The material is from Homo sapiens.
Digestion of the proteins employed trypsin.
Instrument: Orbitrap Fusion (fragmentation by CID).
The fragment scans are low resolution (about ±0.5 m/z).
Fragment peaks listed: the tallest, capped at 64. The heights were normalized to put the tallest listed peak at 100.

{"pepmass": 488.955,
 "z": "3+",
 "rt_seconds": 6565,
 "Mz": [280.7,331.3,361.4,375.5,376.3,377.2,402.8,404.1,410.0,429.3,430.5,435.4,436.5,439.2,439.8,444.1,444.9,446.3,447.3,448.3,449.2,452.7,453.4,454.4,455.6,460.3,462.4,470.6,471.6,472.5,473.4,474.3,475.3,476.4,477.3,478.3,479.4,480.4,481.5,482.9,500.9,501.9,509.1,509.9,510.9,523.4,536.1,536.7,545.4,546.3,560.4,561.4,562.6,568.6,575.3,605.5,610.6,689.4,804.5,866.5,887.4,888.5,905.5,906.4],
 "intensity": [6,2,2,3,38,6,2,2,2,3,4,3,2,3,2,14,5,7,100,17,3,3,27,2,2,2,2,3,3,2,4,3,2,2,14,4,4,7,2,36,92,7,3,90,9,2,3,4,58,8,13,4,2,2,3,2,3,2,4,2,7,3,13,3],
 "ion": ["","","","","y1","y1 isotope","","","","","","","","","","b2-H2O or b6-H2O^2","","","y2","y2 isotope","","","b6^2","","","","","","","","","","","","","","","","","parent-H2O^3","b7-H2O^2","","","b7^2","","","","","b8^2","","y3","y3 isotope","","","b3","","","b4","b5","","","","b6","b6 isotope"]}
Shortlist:
* [+229.1629]-MTLNDTLAK[+229.1629], 99%
Modified residues: a TMT 6/10/11-plex tag on the N-terminus and a TMT 6/10/11-plex tag on K9; Elemental formula: C58[13C]8H115N13[15N]2O19S; Monoisotopic mass: 1463.8423 Da; Explained intensity: 76%; Cleavages seen: 6 of 8; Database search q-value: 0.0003; Organism: Homo sapiens